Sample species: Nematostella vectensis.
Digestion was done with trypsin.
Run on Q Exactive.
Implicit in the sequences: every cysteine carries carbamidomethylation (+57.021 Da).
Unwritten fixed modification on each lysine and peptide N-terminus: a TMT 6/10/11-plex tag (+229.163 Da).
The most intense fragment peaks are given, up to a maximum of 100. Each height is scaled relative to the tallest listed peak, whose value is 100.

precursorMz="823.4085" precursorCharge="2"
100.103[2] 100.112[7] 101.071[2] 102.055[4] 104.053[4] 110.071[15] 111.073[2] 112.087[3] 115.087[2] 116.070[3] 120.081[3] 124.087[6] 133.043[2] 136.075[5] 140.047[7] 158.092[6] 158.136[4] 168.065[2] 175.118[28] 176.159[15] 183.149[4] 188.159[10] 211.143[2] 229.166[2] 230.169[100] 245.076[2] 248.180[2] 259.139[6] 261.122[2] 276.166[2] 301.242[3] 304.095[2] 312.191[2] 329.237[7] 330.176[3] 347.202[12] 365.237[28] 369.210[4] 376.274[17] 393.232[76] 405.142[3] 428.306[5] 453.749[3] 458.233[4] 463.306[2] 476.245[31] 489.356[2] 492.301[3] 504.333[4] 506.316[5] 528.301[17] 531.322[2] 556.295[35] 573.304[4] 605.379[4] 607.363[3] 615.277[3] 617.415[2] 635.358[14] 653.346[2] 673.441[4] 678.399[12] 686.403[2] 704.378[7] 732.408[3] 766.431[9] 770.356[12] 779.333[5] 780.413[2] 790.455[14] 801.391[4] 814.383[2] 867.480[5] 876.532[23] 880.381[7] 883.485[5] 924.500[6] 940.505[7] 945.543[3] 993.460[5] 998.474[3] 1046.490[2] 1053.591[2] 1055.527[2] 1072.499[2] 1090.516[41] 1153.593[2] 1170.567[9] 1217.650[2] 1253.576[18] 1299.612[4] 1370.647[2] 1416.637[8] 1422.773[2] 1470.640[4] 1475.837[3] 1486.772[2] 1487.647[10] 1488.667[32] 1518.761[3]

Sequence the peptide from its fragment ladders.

A precursor at m/z 823.4085 with charge 2+ means a neutral mass of 1644.802 Da.

Reading from the C-terminal end, the y series starts at water plus a proton (19.018):
y1 175.118: +156.100 = R
y2 276.166: +101.048 = T
y3 347.202: +71.036 = A
y4 476.245: +129.043 = E
y 779.333: +303.088 = an unassigned stretch
y 880.381: +101.048 = T
y 993.460: +113.079 = L/I
y 1090.516: +97.056 = P
y 1253.576: +163.060 = Y
How far from the last y ion to MH+? 392.23 = Y with the terminal +229.16

b ladder from the N-terminus, baseline proton = 1.007:
b1 393.232: +392.225 = Y with the terminal +229.16
b2 556.295: +163.063 = Y
b3 653.346: +97.051 = P
b4 766.431: +113.085 = L/I
b5 867.480: +101.049 = T
b6 924.500: +57.020 = G
b8 1170.567: +246.067 = a mass that would fit D + M
b9 1299.612: +129.045 = E
b10 1370.647: +71.035 = A
Difference between MH+ less water and the last b ion: 257.15 = a mass that would fit R + T

These steps get as far as YYPLTG[246.067 Da]EATR, leaving the gaps open. Leu and Ile weigh the same, so both are written L.

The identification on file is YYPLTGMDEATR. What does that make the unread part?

246.067: MD, 246.067 by calculation
Whole peptide: calculated 1644.802 Da, measured 1644.802.

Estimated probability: 0.99
Identified fragments: 102.055 is imm. E, 104.053 is imm. M, 112.087 is imm. R-17, 136.075 is imm. Y, 158.092 is y1-17, 175.118 is y1, 183.149 is int(PL-28), 211.143 is int(PL), 230.169 is intact tag, 245.076 is int(DE), 259.139 is y2-17, 261.122 is int(YP), 276.166 is y2, 304.095 is int(GMD), 312.191 is int(PLT), 330.176 is y3-17, 347.202 is y3, 365.237 is a1, 369.210 is int(PLTG), 393.232 is b1, 405.142 is int(TGMD), 458.233 is y4-18, 476.245 is y4, 528.301 is a2, 556.295 is b2, 615.277 is int(PLTGMD), 653.346 is b3, 766.431 is b4, 779.333 is y7, 867.480 is b5, 880.381 is y8, 924.500 is b6, 993.460 is y9, 1072.499 is y10-18, 1090.516 is y10, 1170.567 is b8, 1253.576 is y11, 1299.612 is b9, 1370.647 is b10